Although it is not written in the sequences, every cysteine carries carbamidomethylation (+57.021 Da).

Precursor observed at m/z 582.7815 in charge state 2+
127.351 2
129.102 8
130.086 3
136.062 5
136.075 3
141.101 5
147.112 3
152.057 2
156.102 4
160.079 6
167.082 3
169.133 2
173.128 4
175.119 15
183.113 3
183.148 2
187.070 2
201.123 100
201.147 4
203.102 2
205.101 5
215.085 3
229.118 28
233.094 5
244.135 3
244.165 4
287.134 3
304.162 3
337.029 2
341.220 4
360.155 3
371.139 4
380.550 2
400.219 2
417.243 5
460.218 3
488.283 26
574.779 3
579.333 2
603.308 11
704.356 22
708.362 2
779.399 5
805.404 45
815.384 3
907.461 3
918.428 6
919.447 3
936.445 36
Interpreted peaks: 175.119 = y1, 304.162 = y2, 417.243 = y3, 488.283 = y4, 603.308 = y5, 704.356 = y6, 805.404 = y7, 936.445 = y8, 229.118 = b2, 360.155 = b3, 287.134 = y2-NH3, 400.219 = y3-NH3, 918.428 = y8-H2O, 201.123 = a2, 187.070 = internal DA, 203.102 = internal TT, 205.101 = internal MT-CO, 215.085 = internal MT-H2O, 233.094 = internal MT
Plausible peptides:
1. DIMTTDALER (confidence 99%)
Modifications: none | Chemical formula: C47H81N13O19S | Calculated mass: 1163.5492 Da | Intensity explained: 76% | Bond coverage: 8 of 9 | Source protein: Glutamate synthase [NADPH] large chain (gltB, Q1LI91) | Species: Cupriavidus metallidurans | Observed mass: 1163.548 Da

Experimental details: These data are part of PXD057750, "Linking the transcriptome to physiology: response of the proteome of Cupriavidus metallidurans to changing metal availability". Species sampled: Cupriavidus metallidurans CH34. Sample details: medium: Tris-buffered mineral salt medium with sodium gluconate. Protein digestion was performed with trypsin. Instrument: Orbitrap Exploris 480, HCD.